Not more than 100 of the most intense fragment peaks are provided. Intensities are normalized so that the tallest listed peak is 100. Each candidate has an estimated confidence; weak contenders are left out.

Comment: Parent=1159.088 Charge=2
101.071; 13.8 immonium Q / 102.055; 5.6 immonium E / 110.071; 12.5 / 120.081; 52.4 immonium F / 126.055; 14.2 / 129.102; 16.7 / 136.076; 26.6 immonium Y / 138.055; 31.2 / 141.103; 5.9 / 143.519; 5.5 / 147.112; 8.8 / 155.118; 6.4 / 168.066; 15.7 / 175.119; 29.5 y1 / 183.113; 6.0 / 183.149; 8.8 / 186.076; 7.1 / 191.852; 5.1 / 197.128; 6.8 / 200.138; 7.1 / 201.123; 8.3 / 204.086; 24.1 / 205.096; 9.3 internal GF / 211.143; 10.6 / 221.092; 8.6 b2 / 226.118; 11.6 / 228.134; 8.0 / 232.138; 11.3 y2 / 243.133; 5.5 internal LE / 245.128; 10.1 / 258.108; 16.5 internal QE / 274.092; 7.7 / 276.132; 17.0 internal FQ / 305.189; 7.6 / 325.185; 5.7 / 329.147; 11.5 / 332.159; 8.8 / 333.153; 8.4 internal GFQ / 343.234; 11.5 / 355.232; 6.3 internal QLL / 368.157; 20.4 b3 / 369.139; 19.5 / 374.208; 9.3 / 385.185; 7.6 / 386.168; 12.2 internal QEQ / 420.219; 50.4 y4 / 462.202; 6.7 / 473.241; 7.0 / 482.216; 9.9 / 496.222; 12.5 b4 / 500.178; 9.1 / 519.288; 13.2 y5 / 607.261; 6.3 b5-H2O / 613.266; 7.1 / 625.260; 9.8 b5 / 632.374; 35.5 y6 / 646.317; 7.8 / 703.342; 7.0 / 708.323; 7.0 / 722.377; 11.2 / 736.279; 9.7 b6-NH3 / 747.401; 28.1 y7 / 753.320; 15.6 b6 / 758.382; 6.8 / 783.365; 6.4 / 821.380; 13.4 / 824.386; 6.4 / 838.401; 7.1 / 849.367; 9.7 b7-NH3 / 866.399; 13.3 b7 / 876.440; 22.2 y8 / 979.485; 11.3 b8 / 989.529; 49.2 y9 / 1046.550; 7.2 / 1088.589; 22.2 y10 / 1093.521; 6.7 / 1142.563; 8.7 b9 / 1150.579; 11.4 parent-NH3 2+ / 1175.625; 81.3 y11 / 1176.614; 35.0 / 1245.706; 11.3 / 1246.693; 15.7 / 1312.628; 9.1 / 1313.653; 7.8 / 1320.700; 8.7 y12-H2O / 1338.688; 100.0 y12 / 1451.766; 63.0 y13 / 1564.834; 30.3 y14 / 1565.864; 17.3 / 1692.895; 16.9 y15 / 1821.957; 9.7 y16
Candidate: YGFQEQLLYSVLEDLVSTGR
Match confidence: 99%
Modifications: none
Elemental formula: C105H161N25O34
Protein match: E3 UFM1-protein ligase 1 (Ufl1, Q8CCJ3)
Taxon: Mus musculus
Neutral mass: 2316.161 Da

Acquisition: The sample was prepared from Mus musculus. Recorded for this sample: genotype: wild type; material: forebrain; extract: integral membrane fraction (carbonate-extracted); time: adult. Proteolysis was carried out with trypsin.